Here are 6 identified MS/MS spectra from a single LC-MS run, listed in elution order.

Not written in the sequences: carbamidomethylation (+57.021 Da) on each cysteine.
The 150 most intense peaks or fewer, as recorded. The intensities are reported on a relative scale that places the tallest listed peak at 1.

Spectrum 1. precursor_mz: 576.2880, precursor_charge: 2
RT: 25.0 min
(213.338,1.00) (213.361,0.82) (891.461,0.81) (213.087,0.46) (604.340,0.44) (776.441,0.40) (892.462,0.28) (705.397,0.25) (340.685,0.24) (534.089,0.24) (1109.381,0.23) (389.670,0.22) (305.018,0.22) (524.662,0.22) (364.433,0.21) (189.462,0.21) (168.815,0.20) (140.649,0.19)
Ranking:
1. YPDATTGTAVR | 0.90
Assignments:
ion	m/z
y9	891.461
y6	604.340
y8	776.441
y9 iso1	892.462
y7	705.397

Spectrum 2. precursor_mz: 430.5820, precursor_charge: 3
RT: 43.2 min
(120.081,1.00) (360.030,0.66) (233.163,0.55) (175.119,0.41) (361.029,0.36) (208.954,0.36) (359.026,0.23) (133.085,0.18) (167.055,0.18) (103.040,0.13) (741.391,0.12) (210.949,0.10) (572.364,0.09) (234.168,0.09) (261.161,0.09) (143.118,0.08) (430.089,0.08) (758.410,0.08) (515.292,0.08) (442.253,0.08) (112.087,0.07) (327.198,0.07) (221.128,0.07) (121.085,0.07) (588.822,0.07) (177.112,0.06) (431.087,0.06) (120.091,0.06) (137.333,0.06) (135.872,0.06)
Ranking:
1. LFTGIDALAGRR | 0.90
Assignments:
ion	m/z
imm F	120.081
a2	233.163
y1	175.119
y7-NH3	741.391
y5	572.364
a2 iso1	234.168
b2	261.161
y10²⁺	515.292
y4-NH3	442.253
imm R-NH3	112.087
imm F iso1	121.085
y11²⁺	588.822

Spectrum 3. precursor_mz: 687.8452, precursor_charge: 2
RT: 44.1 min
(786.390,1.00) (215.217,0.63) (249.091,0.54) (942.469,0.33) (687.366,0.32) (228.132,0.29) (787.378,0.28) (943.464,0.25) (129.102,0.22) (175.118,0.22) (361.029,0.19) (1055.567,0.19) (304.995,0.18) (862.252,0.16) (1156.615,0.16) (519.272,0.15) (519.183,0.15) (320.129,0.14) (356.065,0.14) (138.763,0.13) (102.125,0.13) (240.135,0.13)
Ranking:
1. M[Oxidation]TALGVPGEAWAR | 0.90
Assignments:
ion	m/z
y7	786.390
b2	249.091
y9	942.469
y9 iso1	943.464
y1	175.118
y10	1055.567
y10-H2O²⁺	519.272
b3	320.129

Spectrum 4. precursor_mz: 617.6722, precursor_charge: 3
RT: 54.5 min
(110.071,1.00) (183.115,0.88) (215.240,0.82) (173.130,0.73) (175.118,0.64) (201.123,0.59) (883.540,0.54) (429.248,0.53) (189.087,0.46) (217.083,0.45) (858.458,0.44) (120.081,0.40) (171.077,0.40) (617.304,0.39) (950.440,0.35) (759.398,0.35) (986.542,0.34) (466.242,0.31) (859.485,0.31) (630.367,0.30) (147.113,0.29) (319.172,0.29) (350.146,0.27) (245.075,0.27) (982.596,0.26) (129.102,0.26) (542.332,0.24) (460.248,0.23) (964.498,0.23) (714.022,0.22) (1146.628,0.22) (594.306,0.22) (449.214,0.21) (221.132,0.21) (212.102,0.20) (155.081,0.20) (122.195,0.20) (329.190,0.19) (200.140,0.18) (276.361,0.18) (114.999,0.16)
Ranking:
1. LSATFPDHVLVELPNAK | 0.90
Assignments:
ion	m/z
imm H	110.071
b2-H2O	183.115
a2	173.130
b2	201.123
y8	883.540
y4	429.248
imm F	120.081
y1	147.113
internal-PDH	350.146
y9	982.596
y1-H2O	129.102
y5	542.332
internal-PDHV	449.214
y2-H2O	200.140

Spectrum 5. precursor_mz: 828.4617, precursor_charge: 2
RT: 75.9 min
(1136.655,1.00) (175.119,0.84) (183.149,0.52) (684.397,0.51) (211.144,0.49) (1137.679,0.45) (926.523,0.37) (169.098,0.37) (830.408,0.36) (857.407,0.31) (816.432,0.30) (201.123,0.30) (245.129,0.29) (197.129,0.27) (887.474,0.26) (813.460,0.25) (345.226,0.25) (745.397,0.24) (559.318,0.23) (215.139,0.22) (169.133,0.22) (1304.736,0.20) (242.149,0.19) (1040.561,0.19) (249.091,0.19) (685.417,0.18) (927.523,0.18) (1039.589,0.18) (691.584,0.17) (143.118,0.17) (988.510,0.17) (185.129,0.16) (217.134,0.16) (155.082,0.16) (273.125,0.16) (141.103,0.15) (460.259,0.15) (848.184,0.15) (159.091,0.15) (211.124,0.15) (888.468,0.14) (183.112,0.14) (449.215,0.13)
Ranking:
1. FGFPAPLLEPLAVER | 0.99
Assignments:
ion	m/z
y10	1136.655
y1	175.119
y6	684.397
y8	926.523
y12	1304.736
y8 iso1	927.523
y9	1039.589
b4	449.215

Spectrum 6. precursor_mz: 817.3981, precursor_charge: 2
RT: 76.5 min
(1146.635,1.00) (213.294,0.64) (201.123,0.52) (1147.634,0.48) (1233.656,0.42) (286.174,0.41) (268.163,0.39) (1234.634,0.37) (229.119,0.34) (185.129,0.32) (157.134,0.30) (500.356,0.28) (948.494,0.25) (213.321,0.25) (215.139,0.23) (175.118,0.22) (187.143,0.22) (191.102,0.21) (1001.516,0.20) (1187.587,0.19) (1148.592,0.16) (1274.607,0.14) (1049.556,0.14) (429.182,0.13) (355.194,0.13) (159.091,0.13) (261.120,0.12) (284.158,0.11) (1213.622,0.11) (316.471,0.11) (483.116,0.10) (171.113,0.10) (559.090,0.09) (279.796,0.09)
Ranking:
1. DLMSWVDRPITETA | 0.90
Assignments:
ion	m/z
a2	201.123
b2	229.119
y2	191.102
y9	1001.516
y10	1187.587
b4-H2O	429.182
imm W	159.091
b10	1213.622

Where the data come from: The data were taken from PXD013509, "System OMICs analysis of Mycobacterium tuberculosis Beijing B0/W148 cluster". The sample originates from Mycobacterium tuberculosis. Recorded for this sample: material: cells; medium: Middlebrook 7H9 with OADC; extract: whole-cell lysate, in-gel trypsin digest. Peptides were generated by digestion with trypsin. Note that the instrument was Q Exactive.